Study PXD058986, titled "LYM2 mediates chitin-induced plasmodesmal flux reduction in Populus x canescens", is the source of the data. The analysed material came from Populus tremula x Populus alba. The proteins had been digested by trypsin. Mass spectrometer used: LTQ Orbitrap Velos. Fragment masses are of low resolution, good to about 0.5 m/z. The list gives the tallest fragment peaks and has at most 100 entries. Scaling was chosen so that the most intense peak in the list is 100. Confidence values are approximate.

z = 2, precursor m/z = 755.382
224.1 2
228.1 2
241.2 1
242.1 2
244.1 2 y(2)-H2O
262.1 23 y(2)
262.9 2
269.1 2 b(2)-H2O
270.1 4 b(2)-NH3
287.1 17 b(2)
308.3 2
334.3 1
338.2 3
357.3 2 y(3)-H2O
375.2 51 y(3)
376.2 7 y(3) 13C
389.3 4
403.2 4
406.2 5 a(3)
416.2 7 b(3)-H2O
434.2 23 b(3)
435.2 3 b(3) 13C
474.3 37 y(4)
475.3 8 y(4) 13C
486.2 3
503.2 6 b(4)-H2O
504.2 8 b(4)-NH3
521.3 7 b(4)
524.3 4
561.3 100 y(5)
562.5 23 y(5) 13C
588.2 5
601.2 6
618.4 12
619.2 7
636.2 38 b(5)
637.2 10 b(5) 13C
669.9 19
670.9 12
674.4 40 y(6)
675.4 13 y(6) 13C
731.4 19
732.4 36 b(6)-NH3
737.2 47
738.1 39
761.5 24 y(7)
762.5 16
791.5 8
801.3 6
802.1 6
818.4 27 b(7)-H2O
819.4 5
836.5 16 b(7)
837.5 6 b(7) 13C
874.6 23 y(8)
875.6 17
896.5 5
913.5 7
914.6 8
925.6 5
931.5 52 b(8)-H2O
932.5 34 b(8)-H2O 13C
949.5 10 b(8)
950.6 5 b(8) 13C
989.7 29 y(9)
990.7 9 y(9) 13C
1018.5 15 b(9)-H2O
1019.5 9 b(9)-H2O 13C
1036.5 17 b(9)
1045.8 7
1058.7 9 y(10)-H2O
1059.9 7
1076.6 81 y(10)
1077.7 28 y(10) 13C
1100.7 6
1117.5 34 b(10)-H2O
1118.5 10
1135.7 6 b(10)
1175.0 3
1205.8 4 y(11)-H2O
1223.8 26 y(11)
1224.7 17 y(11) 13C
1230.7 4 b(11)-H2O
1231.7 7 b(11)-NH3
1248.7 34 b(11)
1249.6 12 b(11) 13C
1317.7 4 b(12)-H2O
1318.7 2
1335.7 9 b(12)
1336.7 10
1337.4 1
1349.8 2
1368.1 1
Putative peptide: [Carbamidomethyl]-DNFSDLSLSVISR
Chance of being right: 50%
Alternatives: D[Carbamidomethyl]NFSDLSLSVISR 35%; another sequence or form 15%
Positional isomers that this scan does not fully resolve.